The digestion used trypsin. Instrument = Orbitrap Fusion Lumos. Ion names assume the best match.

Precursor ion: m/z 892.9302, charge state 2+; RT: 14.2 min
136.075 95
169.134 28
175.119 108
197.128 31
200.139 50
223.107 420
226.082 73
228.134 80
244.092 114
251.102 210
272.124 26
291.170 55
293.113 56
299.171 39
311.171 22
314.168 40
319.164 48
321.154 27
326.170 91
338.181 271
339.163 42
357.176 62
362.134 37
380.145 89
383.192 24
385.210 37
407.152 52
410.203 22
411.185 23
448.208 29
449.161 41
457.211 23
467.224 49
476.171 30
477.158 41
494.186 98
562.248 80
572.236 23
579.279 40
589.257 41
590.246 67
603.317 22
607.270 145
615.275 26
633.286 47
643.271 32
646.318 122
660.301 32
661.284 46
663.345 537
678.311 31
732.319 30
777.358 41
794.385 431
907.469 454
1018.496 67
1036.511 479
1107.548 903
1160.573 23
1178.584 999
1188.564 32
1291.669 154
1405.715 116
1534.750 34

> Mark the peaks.
y1 +R at 175.119; y2 +Y at 338.181; y3 +E at 467.224; y5 +PV at 663.345; y6 +M at 794.385; y7 +I at 907.469; y8 +E at 1036.511; y9 +A at 1107.548; y10 +A at 1178.584; y11 +L at 1291.669; y12 +N at 1405.715; y13 +E at 1534.750; b2 +SY at 251.102; b3 +E at 380.145; b4 +N at 494.186; b5 +L at 607.270; b6 +A at 678.311; y2-NH3 at 321.154; y5-NH3 at 646.318; y6-NH3 at 777.358; y8-H2O at 1018.496; y10-H2O at 1160.573; b3-H2O at 362.134; b4-NH3 at 477.158; b5-H2O at 589.257; b5-NH3 at 590.246; b6-H2O at 660.301; b6-NH3 at 661.284; b7-NH3 at 732.319; a2 at 223.107; a5 at 579.279; int PV-CO at 169.134; int PV at 197.128; int NL-CO at 200.139; int EN-H2O at 226.082; int NL at 228.134; int EN at 244.092; int AAE at 272.124; int YE at 293.113; int NLA at 299.171; int AEI at 314.168; int PVE at 326.170; int ENL-H2O at 339.163; int ENL at 357.176; int LAAE at 385.210; int YEN at 407.152; int MPVE at 457.211; Imm-Y at 136.075

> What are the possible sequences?
1) SYENLAAEIMPVEYR (near certain, 99%)

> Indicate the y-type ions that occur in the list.
y1, y2, y3, y5, y6, y7, y8, y9, y10, y11, y12 and y13.

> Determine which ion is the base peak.
The peak at m/z 1178.584 comes from y10, that is, the last 10 residues (AAEIMPVEYR), charge 1+.

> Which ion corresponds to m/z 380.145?
The ion b3 accounts for m/z 380.145: the first 3 residues (SYE), charge 1+.